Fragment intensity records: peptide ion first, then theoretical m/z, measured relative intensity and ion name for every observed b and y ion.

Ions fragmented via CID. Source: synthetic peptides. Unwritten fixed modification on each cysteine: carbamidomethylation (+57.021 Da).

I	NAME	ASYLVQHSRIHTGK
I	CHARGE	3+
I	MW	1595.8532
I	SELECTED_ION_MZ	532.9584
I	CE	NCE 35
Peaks
153.095 [1] y3^2
159.076 [2] b2
204.134 [1] y2
221.624 [1] y4^2
278.166 [1] y5^2
305.182 [6] y3
322.140 [8] b3
356.217 [1] y6^2
399.733 [8] y7^2
400.208 [8] b7^2
435.224 [7] b4
442.241 [2] y4
443.725 [1] b8^2
521.775 [57] b9^2
534.292 [1] b5
555.325 [2] y5
578.317 [1] b10^2
581.826 [56] y10^2
638.368 [48] y11^2
646.847 [11] b11^2
662.351 [1] b6
697.370 [4] b12^2
711.426 [27] y6
719.899 [100] y12^2
725.881 [20] b13^2
763.415 [23] y13^2
798.458 [1] y7
799.410 [3] b7
886.442 [1] b8
935.517 [1] y8
1042.543 [1] b9
1063.576 [1] y9
1155.627 [1] b10
1292.686 [1] b11

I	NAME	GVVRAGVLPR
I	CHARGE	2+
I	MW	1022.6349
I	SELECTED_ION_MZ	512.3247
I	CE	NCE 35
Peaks
157.097 [5] b2
175.119 [21] y1
242.156 [1] b5^2
256.166 [7] b3
271.176 [2] y5^2
272.172 [24] y2
320.200 [1] b7^2
384.746 [10] y7^2
385.256 [17] y3
412.267 [20] b4
425.269 [2] b9^2
434.280 [11] y8^2
483.304 [11] b5
483.814 [11] y9^2
484.324 [14] y4
540.325 [5] b6
541.346 [41] y5
612.383 [79] y6
639.394 [23] b7
752.478 [100] b8
768.484 [2] y7
849.531 [20] b9
867.552 [17] y8
966.621 [1] y9

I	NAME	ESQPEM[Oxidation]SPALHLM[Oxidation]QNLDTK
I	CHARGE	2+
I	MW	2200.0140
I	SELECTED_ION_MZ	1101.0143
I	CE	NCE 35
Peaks
345.140 [1] b3
363.187 [4] y3
476.271 [4] y4
558.279 [3] y9^2
571.236 [2] b5
590.314 [5] y5
612.272 [1] b11^2
650.340 [1] y11^2
698.866 [2] y12^2
718.271 [8] b6
718.373 [8] y6
742.331 [4] b13^2
742.382 [4] y13^2
815.900 [12] y14^2
863.382 [2] b15^2
865.408 [17] y7
880.421 [2] y15^2
902.356 [2] b8
919.924 [7] b16^2
928.948 [100] y16^2
973.393 [5] b9
977.438 [34] b17^2
978.492 [18] y8
992.977 [5] y17^2
1027.962 [39] b18^2
1086.477 [5] b10
1115.551 [19] y9
1223.536 [8] b11
1228.635 [9] y10
1299.673 [3] y11
1336.620 [10] b12
1396.725 [24] y12
1483.656 [16] b13
1483.757 [16] y13
1611.714 [7] b14
1630.793 [4] y14
1725.757 [2] b15
1838.841 [4] b16
1856.888 [3] y16
1953.868 [13] b17

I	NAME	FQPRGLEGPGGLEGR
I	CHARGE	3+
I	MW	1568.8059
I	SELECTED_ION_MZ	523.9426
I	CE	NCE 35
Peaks
175.119 [1] y1
181.095 [1] y3^2
232.140 [2] y2
237.637 [1] y4^2
265.148 [1] b4^2
266.148 [1] y5^2
276.134 [19] b2
294.659 [1] y6^2
343.185 [12] y7^2
350.200 [1] b6^2
361.183 [3] y3
371.696 [7] y8^2
373.187 [1] b3
414.722 [2] b7^2
436.217 [1] y9^2
443.233 [2] b8^2
474.267 [2] y4
491.759 [2] b9^2
492.759 [1] y10^2
529.288 [1] b4
531.289 [4] y5
548.780 [2] b11^2
586.310 [1] b5
588.310 [4] y6
599.320 [1] y12^2
605.322 [3] b12^2
647.847 [100] y13^2
669.844 [2] b13^2
685.363 [4] y7
698.354 [1] b14^2
699.394 [1] b6
711.876 [1] y14^2
742.384 [3] y8
828.436 [5] b7
871.427 [1] y9
885.458 [5] b8
984.511 [1] y10
1039.532 [1] b10
1041.532 [1] y11
1096.553 [1] b11

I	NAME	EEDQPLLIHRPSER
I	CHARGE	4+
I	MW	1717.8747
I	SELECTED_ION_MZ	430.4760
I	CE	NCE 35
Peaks
175.119 [1] y1
196.100 [1] y3^2
215.454 [1] y5^3
259.092 [1] b2
261.140 [1] y6^3
298.835 [1] y7^3
304.162 [1] y2
322.677 [1] y5^2
336.530 [3] y8^3
374.119 [1] b3
374.224 [1] y9^3
391.207 [1] y6^2
406.575 [100] y10^3
411.219 [1] b10^3
443.570 [5] b11^3
447.749 [2] y7^2
449.261 [3] y11^3
487.604 [17] y12^3
488.246 [17] y4
502.178 [1] b4
504.291 [3] y8^2
515.595 [1] b13^3
530.618 [1] y13^3
538.275 [1] b9^2
560.833 [1] y9^2
599.231 [1] b5
609.359 [1] y10^2
616.325 [1] b10^2
644.347 [1] y5
673.389 [1] y11^2
712.315 [1] b6
825.399 [1] b7
938.483 [1] b8

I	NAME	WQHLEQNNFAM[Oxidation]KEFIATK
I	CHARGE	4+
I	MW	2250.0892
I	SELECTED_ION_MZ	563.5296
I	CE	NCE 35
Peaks
216.644 [2] y4^2
248.160 [8] y2
283.148 [3] b4^2
290.179 [2] y5^2
315.145 [4] b2
319.198 [18] y3
328.513 [1] y8^3
347.669 [15] b5^2
352.192 [2] y9^3
401.214 [9] y10^3
411.698 [11] b6^2
418.747 [12] y7^2
432.282 [23] y4
439.229 [7] y11^3
452.204 [22] b3
468.720 [13] b7^2
477.243 [12] y12^3
492.265 [18] y8^2
515.242 [11] b12^3
519.929 [30] y13^3
525.741 [41] b8^2
527.784 [99] y9^2
565.288 [1] b4
579.350 [25] y5
599.275 [12] b9^2
600.638 [14] y15^3
601.318 [93] y10^2
607.279 [7] b14^3
634.794 [4] b10^2
646.324 [21] y16^3
658.339 [65] y11^2
668.653 [5] b16^3
689.011 [39] y17^3
694.331 [24] b5
702.335 [74] b17^3
708.312 [34] b11^2
708.393 [34] y6
715.361 [100] y12^2
772.359 [7] b12^2
779.390 [65] y13^2
822.389 [6] b6
836.488 [10] y7
836.880 [6] b13^2
843.911 [9] y14^2
910.415 [5] b14^2
936.432 [4] b7
966.957 [2] b15^2
983.523 [4] y8
1002.475 [3] b16^2
1033.012 [1] y17^2
1050.475 [2] b8
1052.999 [1] b17^2
1054.560 [2] y9
1197.544 [1] b9
1201.629 [1] y10
1268.581 [1] b10
1415.616 [1] b11

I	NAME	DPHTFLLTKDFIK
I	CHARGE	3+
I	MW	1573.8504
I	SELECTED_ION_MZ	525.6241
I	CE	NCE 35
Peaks
175.577 [2] b3^2
204.136 [1] y3^2
213.087 [5] b2
226.100 [2] b4^2
260.197 [3] y2
261.650 [1] y4^2
325.697 [3] y5^2
350.146 [3] b3
356.177 [3] b6^2
376.221 [11] y6^2
407.265 [25] y3
412.719 [6] b7^2
432.763 [9] y7^2
451.194 [4] b4
463.243 [4] b8^2
489.305 [14] y8^2
522.292 [1] y4
562.839 [20] y9^2
584.803 [18] b10^2
598.262 [4] b5
613.363 [100] y10^2
650.387 [11] y5
658.338 [11] b11^2
681.893 [84] y11^2
711.346 [8] b6
714.880 [14] b12^2
730.419 [2] y12^2
824.430 [8] b7
864.519 [7] y7
925.478 [4] b8
977.603 [1] y8
1124.671 [1] y9
1168.600 [1] b10
1315.668 [1] b11

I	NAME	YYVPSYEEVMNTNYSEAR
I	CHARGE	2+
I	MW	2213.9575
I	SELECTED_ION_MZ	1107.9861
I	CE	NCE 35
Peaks
327.134 [2] b2
375.199 [1] y3
426.202 [2] b3
462.231 [3] y4
523.255 [1] b4
543.238 [1] y9^2
592.772 [1] y10^2
610.287 [1] b5
625.294 [3] y5
657.293 [1] y11^2
739.337 [7] y6
773.350 [2] b6
803.346 [1] y13^2
840.385 [7] y7
895.388 [100] y15^2
902.393 [2] b7
944.923 [21] y16^2
954.428 [15] y8
1026.454 [1] y17^2
1031.436 [3] b8
1085.468 [19] y9
1130.504 [4] b9
1184.536 [7] y10
1261.545 [4] b10
1313.579 [6] y11
1375.588 [2] b11
1442.622 [7] y12
1476.635 [1] b12
1590.678 [1] b13
1605.685 [2] y13
1692.717 [1] y14
1753.741 [1] b14
1789.770 [13] y15
1840.773 [1] b15
1888.838 [1] y16
1969.816 [1] b16

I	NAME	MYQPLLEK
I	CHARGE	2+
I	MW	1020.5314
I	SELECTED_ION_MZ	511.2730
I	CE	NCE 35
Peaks
147.113 [1] y1
251.665 [1] y4^2
276.155 [4] y2
295.111 [33] b2
300.192 [1] y5^2
364.221 [3] y6^2
389.239 [3] y3
423.170 [32] b3
445.753 [7] y7^2
502.324 [3] y4
520.222 [1] b4
599.376 [100] y5
633.307 [2] b5
727.435 [85] y6
746.391 [4] b6
875.433 [3] b7
890.498 [21] y7

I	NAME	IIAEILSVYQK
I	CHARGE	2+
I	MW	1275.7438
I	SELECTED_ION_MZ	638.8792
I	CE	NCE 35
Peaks
227.175 [19] b2
275.171 [7] y2
298.213 [8] b3
369.213 [1] y6^2
425.755 [1] y7^2
427.255 [34] b4
438.235 [61] y3
490.277 [1] y8^2
525.795 [8] y9^2
537.303 [26] y4
540.339 [53] b5
582.337 [4] y10^2
624.335 [100] y5
653.423 [28] b6
737.419 [64] y6
740.455 [8] b7
839.524 [13] b8
850.503 [26] y7
979.546 [16] y8
1002.587 [8] b9
1050.583 [77] y9
1130.646 [9] b10
1163.667 [2] y10

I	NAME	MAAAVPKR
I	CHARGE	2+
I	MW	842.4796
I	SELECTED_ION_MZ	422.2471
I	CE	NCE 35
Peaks
175.119 [28] y1
203.085 [28] b2
250.171 [3] y4^2
274.122 [35] b3
285.690 [7] y5^2
303.214 [1] y2
321.208 [92] y6^2
345.159 [25] b4
356.727 [43] y7^2
400.267 [100] y3
444.228 [15] b5
499.335 [47] y4
541.280 [1] b6
570.372 [44] y5
641.409 [72] y6
669.375 [1] b7
712.446 [21] y7

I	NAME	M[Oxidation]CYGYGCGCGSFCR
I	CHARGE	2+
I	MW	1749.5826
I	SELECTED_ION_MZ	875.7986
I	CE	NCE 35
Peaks
308.073 [8] b2
335.150 [7] y2
471.137 [16] b3
482.218 [10] y3
502.181 [1] y8^2
528.158 [6] b4
530.692 [1] y9^2
569.250 [9] y4
612.223 [3] y10^2
626.271 [27] y5
691.221 [18] b5
722.266 [12] y12^2
748.243 [5] b6
786.302 [13] y6
802.281 [3] y13^2
843.324 [76] y7
908.274 [6] b7
965.295 [3] b8
1003.354 [20] y8
1060.376 [100] y9
1125.326 [8] b9
1182.347 [4] b10
1223.439 [22] y10
1269.379 [5] b11
1280.461 [51] y11
1416.448 [3] b12
1443.524 [26] y12
1576.478 [7] b13
1603.554 [2] y13

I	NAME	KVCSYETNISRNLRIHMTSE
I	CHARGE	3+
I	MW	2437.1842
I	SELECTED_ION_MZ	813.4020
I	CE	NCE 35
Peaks
228.171 [1] b2
235.092 [1] y2
238.120 [1] b4^2
336.140 [1] y3
359.165 [1] y6^2
384.173 [1] b6^2
388.201 [1] b3
437.216 [1] y7^2
467.181 [1] y4
475.233 [1] b4
548.261 [1] b9^2
591.777 [1] b10^2
604.240 [2] y5
638.297 [1] b5
672.346 [1] y11^2
717.324 [2] y6
726.849 [2] b12^2
728.888 [2] y12^2
767.339 [2] b6
783.391 [2] b13^2
785.910 [2] y13^2
836.433 [12] y14^2
861.441 [2] b14^2
868.387 [1] b7
873.425 [2] y7
900.955 [5] y15^2
917.983 [1] b15^2
982.430 [11] b8
982.486 [11] y16^2
986.509 [4] y8
986.513 [4] b16^2
1026.002 [30] y17^2
1052.033 [3] b17^2
1095.514 [1] b9
1100.552 [2] y9
1102.557 [1] b18^2
1106.018 [100] y18^2
1155.552 [57] y19^2
1182.546 [1] b10
1256.653 [1] y10
1338.647 [1] b11
1343.685 [1] y11
1452.690 [1] b12
1456.769 [1] y12
1565.774 [1] b13
1800.902 [1] y15